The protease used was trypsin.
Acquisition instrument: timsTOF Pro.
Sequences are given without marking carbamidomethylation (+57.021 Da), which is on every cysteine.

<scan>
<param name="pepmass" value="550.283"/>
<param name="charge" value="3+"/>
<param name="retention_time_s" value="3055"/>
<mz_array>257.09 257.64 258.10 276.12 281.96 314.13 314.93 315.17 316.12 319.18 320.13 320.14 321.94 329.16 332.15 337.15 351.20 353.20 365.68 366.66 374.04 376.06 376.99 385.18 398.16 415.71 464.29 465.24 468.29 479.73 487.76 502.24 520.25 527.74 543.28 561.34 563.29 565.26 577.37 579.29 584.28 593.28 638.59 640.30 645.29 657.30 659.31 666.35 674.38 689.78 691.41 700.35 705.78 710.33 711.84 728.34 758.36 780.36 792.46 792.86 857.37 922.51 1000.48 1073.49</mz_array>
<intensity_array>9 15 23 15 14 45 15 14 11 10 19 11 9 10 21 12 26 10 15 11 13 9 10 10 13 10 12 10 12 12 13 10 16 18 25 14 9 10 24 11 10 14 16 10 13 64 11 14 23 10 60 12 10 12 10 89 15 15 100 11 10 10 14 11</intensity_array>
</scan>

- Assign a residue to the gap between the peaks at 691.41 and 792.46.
  Between the peaks lies a gap of 101.05, matching threonine (T), for which the residue mass is 101.05.

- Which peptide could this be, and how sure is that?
  HHGPIDAETNLIFGK (confident, 99%)

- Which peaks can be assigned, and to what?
  351.20 (y3), 464.29 (y4), 577.37 (y5), 691.41 (y6), 792.46 (y7), 332.15 (b3), 657.30 (b6), 329.16 (b6(2+)), 728.34 (b7), 857.37 (b8), 479.73 (b9(2+)), 593.28 (b11(2+)), 674.38 (y6-17), 487.76 (y9-18(2+)), 314.13 (b3-18), 710.33 (b7-18), 527.74 (b10-18(2+)), 584.28 (b11-18(2+)), 700.35 (a7)

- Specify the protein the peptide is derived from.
  C1q domain-containing protein (LOC110500435, A0A8C7RKK1, Oncorhynchus mykiss), residues 92 to 106; number of other genes with the same peptide: 3.

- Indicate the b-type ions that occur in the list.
  b3, b6, b7, b8, b9 and b11.

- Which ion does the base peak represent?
  The peak at m/z 792.46 belongs to y7, i.e. the last 7 residues (TNLIFGK), charge 1+.